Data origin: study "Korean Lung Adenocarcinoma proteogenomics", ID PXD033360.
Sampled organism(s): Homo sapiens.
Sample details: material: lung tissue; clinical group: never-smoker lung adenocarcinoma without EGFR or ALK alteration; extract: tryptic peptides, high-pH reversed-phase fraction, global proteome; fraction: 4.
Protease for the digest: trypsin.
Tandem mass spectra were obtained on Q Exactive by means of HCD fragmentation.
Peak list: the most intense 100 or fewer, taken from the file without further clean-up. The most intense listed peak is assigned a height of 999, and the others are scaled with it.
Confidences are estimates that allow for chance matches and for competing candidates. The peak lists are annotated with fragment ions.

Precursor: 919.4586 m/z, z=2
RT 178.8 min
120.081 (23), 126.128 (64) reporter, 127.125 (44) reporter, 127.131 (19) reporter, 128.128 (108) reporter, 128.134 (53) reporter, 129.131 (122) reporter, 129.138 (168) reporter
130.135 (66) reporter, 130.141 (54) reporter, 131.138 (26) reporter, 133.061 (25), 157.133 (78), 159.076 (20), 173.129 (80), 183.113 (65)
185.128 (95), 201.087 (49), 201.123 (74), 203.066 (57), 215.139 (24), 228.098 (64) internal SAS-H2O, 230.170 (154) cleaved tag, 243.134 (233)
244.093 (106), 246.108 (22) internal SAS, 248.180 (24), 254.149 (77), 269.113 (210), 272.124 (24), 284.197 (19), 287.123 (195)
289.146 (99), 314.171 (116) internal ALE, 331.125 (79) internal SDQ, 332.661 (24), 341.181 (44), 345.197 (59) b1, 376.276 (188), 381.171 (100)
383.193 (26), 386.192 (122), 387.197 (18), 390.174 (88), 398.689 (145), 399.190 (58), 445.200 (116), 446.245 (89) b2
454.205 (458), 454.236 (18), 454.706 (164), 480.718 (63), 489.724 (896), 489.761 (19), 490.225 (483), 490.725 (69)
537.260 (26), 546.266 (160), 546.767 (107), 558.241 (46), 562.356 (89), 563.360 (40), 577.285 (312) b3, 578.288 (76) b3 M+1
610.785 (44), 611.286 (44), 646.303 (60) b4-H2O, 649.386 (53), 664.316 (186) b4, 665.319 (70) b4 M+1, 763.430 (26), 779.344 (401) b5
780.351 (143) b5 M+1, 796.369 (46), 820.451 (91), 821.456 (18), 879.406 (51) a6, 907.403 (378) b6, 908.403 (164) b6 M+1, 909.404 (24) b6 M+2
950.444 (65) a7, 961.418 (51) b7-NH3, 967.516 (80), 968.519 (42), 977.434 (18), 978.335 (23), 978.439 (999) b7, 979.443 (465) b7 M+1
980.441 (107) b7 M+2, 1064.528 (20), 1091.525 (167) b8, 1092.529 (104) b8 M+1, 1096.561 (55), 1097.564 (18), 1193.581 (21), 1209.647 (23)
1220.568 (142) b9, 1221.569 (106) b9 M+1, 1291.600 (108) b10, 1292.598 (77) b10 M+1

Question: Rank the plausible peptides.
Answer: (tmt)-DTMSDQALEALSASLG
Est. probability: 99%

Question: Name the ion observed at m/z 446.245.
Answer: The peak at m/z 446.245 is b2: the first 2 residues (DT), charge 1+.

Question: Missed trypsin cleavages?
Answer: None were missed.

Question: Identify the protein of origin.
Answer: Calpastatin (CAST, P20810), residues 284 to 299.

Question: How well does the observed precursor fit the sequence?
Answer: The deviation from the calculated m/z of 919.4562 is +2.6 ppm.